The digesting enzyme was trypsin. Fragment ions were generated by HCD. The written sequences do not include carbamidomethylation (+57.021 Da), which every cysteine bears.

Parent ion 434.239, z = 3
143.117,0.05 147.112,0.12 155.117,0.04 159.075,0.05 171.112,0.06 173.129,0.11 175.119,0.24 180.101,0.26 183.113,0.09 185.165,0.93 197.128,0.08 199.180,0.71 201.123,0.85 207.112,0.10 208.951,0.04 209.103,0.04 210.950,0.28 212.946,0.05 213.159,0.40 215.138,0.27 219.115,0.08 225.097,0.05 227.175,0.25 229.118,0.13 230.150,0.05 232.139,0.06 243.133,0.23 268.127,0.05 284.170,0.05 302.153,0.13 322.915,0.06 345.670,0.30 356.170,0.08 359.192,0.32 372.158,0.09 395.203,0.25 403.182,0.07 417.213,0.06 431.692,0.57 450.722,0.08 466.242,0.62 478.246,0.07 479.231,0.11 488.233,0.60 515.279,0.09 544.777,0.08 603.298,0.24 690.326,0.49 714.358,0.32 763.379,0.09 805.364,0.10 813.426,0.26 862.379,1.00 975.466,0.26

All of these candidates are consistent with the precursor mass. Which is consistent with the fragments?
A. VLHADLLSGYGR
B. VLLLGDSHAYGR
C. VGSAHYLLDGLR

VLLLGDSHAYGR, option B. A count of matched b and y ions gives 5 for A, 16 for B and 1 for C.

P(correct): 99%
Annotated peaks:
mz,ion
175.119,y_1
232.139,y_2
395.203,y_3
466.242,y_4
603.298,y_5
302.153,y_5(2+)
690.326,y_6
345.670,y_6(2+)
805.364,y_7
403.182,y_7(2+)
862.379,y_8
431.692,y_8(2+)
975.466,y_9
488.233,y_9(2+)
544.777,y_10(2+)
213.159,b_2
479.231,y_9-18(2+)
185.165,a_2
143.117,internal LG-28
171.112,internal LG
199.180,internal LL-28
209.103,internal HA
225.097,internal SH
227.175,internal LL